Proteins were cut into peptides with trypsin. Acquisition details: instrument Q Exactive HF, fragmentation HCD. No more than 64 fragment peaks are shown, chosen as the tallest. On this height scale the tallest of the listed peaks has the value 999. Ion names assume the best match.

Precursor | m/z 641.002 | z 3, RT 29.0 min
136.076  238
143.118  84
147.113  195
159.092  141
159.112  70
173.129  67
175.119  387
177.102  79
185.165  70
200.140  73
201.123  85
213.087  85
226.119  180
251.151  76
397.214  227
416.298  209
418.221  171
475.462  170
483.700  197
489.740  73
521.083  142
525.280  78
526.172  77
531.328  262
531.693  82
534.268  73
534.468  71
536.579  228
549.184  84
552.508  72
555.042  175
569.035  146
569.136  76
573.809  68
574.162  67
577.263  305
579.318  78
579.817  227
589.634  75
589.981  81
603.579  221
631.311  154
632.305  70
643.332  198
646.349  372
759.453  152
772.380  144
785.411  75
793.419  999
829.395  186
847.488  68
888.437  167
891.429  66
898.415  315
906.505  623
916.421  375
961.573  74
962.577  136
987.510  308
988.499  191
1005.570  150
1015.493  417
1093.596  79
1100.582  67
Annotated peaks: y1 175.119 | y3 416.298 | y4 531.328 | y5 646.349 | y6 793.419 | y6^2 397.214 | y7 906.505 | y8 1005.570 | b3 418.221 | b5 643.332 | b6 772.380 | b7 829.395 | b8 916.421 | b9 1015.493 | y3-NH3^2 200.140 | b8-H2O 898.415 | a8 888.437 | internal PQ 226.119
Peptide call: FRNPQEGSVIFDDKIR
Confidence: 0.99
PTMs: none
Formula: C85H133N25O26
Monoisotopic mass: 1919.9854 Da
Bond coverage: 11 of 15
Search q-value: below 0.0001